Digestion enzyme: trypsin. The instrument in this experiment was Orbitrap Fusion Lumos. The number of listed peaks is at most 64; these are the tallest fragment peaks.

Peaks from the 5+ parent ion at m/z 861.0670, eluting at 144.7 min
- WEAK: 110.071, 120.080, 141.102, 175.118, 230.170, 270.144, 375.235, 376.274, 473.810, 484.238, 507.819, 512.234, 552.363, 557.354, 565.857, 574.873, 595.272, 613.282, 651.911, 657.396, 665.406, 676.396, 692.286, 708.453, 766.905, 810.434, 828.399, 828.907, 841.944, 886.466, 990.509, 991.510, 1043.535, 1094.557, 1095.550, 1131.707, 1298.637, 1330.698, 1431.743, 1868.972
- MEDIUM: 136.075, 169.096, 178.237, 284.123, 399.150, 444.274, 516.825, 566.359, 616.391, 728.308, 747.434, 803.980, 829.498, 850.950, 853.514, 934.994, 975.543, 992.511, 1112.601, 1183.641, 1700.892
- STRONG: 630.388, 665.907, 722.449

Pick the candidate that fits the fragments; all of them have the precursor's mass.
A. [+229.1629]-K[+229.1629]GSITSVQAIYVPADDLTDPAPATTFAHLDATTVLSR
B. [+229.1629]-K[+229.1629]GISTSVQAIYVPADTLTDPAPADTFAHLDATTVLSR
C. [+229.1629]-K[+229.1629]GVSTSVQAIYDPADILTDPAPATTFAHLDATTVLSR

The answer is A. The b and y ions that match come to 25 for A, 18 for B and 16 for C.

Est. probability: 0.99
Marked peaks: 110.071 [immonium H] | 120.080 [immonium F] | 136.075 [immonium Y] | 141.102 [internal PA-CO] | 169.096 [internal PA] | 175.118 [y1] | 230.170 [tag ion] | 270.144 [internal PAT] | 284.123 [internal PAD] | 375.235 [y3] | 399.150 [internal PADD] | 507.819 [b6-H2O^2] | 512.234 [internal PADDL] | 516.825 [b6^2] | 557.354 [b7-H2O^2] | 566.359 [b7^2] | 613.282 [internal PADDLT] | 630.388 [b8^2] | 657.396 [b9-NH3^2] | 665.907 [b9^2] | 676.396 [y6] | 722.449 [b10^2] | 747.434 [y7] | 766.905 [y14^2] | 803.980 [b11^2] | 841.944 [y16-H2O^2] | 850.950 [y16^2] | 853.514 [b12^2] | 886.466 [y17^2] | 934.994 [y18^2] | 975.543 [y9] | 992.511 [y19^2] | 1112.601 [y10] | 1131.707 [b7] | 1183.641 [y11] | 1298.637 [y25^2] | 1330.698 [y12] | 1431.743 [y13] | 1700.892 [y16] | 1868.972 [y18]